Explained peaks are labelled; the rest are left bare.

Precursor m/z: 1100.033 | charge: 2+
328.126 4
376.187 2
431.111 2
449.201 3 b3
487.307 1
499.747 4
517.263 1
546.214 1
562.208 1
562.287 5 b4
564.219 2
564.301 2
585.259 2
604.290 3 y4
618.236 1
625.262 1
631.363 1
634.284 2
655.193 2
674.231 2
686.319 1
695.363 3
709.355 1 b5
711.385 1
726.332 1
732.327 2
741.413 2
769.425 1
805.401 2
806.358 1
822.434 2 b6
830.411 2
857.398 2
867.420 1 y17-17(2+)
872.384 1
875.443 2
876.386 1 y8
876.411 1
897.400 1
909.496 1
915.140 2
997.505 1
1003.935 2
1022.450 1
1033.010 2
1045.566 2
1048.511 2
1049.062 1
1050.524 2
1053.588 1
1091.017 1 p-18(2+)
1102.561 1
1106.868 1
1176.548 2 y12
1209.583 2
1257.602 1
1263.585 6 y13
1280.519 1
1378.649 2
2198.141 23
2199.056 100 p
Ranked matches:
* (cam)-YVELFLNSTAGASGGAYEHR (outside chance)
* YVE(cam)LFLNSTAGASGGAYEHR (outside chance)
Positional isomers that this scan does not fully resolve.

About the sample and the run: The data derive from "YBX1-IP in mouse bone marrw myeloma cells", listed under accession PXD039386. The origin of the sample is Mus musculus. Experimental condition: material: bone marrow myeloma cells; treatment: immunoprecipitation with anti-YBX1 antibody; extract: YBX1 immunoprecipitate, in-gel trypsin digest. Protein digestion was performed with trypsin. For these measurements the instrument was Q Exactive HF and fragmentation was done by CID.